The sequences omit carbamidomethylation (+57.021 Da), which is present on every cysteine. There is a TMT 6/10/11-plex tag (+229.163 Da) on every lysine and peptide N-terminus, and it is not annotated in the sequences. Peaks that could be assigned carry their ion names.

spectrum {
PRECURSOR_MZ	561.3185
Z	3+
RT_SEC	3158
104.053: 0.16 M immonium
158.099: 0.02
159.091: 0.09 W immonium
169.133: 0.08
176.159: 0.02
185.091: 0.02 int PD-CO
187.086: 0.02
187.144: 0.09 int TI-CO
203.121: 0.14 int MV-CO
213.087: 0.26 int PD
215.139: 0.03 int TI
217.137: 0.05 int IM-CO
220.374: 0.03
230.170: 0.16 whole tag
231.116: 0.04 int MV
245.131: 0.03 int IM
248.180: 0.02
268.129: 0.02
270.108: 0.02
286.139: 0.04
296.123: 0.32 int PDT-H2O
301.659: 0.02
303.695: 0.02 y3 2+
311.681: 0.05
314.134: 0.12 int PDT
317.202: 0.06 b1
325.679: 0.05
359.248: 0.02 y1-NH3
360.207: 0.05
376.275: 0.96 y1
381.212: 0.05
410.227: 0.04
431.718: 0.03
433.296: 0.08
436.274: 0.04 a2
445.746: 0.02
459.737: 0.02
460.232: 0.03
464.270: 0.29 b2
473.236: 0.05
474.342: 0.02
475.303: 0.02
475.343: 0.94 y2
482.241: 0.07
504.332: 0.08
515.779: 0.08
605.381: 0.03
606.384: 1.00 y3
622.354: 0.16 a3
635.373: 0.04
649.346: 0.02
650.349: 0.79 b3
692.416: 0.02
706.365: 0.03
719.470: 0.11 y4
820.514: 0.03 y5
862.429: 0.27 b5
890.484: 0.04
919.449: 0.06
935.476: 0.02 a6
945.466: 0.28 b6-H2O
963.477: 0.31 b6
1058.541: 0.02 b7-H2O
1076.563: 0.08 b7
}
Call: SFWPDTIMVK
Confidence: firm
Other contenders: none found
Error: +1.3 ppm
Bond coverage: 8 of 9
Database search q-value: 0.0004
Protein: Glutamate synthase (DQK91_01375, A0A6P1ZLE9)
Protein positions: 143-152
Precursor neutral mass: 1680.934 Da
Termini: one end was not made by the enzyme

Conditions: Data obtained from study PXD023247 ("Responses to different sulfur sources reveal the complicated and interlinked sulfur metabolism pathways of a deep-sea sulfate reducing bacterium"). Organism(s): Oceanidesulfovibrio marinus. Experimental condition: run type: fraction series; strain: CS1; material: cells. The proteins had been digested by trypsin. MS instrument: Q Exactive Plus | fragmentation: HCD.